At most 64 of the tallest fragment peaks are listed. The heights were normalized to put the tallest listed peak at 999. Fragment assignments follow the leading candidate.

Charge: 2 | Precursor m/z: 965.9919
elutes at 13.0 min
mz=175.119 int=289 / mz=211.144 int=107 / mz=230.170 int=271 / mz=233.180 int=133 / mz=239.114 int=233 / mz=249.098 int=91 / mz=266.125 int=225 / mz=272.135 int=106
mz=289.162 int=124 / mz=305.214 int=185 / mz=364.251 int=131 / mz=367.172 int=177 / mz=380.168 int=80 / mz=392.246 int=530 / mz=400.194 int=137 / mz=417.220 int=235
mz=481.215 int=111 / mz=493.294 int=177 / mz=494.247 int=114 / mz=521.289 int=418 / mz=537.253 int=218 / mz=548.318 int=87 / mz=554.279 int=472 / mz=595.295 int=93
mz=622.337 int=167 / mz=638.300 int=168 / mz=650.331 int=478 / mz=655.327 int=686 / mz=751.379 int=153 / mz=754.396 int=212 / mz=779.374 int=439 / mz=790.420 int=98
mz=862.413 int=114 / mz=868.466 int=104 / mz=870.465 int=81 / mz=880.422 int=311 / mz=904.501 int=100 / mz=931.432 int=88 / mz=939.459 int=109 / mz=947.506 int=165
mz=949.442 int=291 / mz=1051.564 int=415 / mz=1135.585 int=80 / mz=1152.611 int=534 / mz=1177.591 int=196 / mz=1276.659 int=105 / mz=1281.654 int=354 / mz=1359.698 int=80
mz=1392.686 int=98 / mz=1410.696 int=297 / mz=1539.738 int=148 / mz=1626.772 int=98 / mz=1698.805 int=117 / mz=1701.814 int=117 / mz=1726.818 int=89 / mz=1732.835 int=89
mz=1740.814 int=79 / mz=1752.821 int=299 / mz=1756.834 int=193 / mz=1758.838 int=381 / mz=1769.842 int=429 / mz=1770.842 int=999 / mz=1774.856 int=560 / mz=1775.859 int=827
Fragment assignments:
175.12: y1+
211.14: internal PL
239.11: internal TH
266.13: internal HQ
272.14: y2-NH3+
289.16: y2+
305.21: whole tag
364.25: a1+
367.17: internal THQ
380.17: internal HQN
392.25: b1+
400.19: y3-NH3+
417.22: y3+
481.22: internal THQN
493.29: a2+
521.29: b2+
537.25: y4-NH3+
548.32: internal PLVTH
554.28: y4+
622.34: a3+
638.30: y5-NH3+
650.33: b3+
655.33: y5+
751.38: a4+
754.40: y6+
779.37: b4+
862.41: b5-H2O+
880.42: b5+
947.51: y8-NH3+
949.44: b6-H2O+
1051.56: y9+
1135.59: y10-NH3+
1152.61: y10+
1177.59: b8+
1276.66: b9+
1281.65: y11+
1359.70: b10-H2O+
1392.69: y12-H2O+
1410.70: y12+
1539.74: y13+
Sequences that fit:
* [TMTpro]-SEEETSPLVTHQNR - 99%
Modifications: a TMTpro tag on the N-terminus | Chemical formula: C74[13C]7H132N22[15N]2O30 | Calculated mass: 1929.9717 Da | Precursor error: -1.3 ppm | Matched intensity: 63% | Bond coverage: 11 of 13 | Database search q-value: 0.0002 | Protein's organism: Rattus norvegicus | Precursor neutral mass: 1929.969 Da | Stretches of unproven order: S6-L8

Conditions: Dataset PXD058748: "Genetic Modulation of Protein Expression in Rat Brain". The sample analysed here came from Rattus norvegicus. The protease used was trypsin. The spectra come from Orbitrap Fusion, and fragmentation was by HCD.